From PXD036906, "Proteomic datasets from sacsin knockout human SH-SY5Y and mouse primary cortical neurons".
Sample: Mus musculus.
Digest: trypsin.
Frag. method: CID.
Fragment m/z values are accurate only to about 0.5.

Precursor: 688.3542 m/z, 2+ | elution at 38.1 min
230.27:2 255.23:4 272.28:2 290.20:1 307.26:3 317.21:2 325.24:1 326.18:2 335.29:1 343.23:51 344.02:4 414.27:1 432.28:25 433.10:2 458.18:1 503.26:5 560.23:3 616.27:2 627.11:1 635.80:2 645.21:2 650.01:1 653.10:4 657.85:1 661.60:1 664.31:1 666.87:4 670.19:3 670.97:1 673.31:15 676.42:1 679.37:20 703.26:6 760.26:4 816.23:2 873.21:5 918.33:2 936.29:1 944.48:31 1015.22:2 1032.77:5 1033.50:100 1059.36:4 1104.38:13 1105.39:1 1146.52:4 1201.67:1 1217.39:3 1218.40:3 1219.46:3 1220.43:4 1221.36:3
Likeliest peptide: (+229.16)-SDAGISSADAPR
ID confidence: 99%
Alternatives: none close
Elemental formula: C53[13C]4H95N16[15N]O22 | Calculated monoisotopic mass: 1374.6942 Da | Precursor error: -0.3 ppm | Explained intensity: 80% | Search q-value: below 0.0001 | Protein: Leucine-rich repeat and immunoglobulin-like domain-containing nogo receptor-interacting protein 1 (Lingo1, Q9D1T0) | Protein positions: 596-607 | Species: Mus musculus | Order not fixed by the main ion series: S7-D9, P11-R12
Peak annotations: 255.23 = y2-NH3 | 272.28 = y2 | 317.21 = b1 | 343.23 = y3 | 432.28 = b2 | 433.10 = b2 M+1 | 503.26 = b3 | 560.23 = b4 | 645.21 = a5 | 673.31 = b5 | 679.37 = precursor-H2O++ | 703.26 = y7 | 760.26 = b6 | 873.21 = y9 | 944.48 = y10 | 1033.50 = b9 | 1059.36 = y11 | 1104.38 = b10 | 1105.39 = b10 M+1